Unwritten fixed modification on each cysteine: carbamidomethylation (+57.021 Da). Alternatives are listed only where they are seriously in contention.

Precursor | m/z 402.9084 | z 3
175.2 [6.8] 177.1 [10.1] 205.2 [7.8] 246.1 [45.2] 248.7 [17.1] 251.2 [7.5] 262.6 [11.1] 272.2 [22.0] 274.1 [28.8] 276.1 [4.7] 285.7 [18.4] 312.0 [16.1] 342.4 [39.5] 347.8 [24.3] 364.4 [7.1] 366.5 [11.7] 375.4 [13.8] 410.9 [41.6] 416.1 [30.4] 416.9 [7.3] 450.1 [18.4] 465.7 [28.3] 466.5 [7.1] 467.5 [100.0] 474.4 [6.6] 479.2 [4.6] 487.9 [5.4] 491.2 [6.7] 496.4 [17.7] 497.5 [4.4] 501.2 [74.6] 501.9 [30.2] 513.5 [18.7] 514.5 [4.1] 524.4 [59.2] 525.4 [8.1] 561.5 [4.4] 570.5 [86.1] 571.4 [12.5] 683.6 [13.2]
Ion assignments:
524.4,y4+
347.8,y6++ +GI
513.5,b5+
570.5,b6+ +G
285.7,b6++
683.6,b7+ +I
342.4,b7++
514.5,b5+ isotope
525.4,y4+ isotope
571.4,b6+ isotope
Leading candidate: TSPVKGIITYK
Probability correct: 80%
Not ruled out: something unlisted - 20%
Observed mass: 1205.703 Da

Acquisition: The protease here was trypsin. Expect fragment mass errors of up to 0.5 m/z.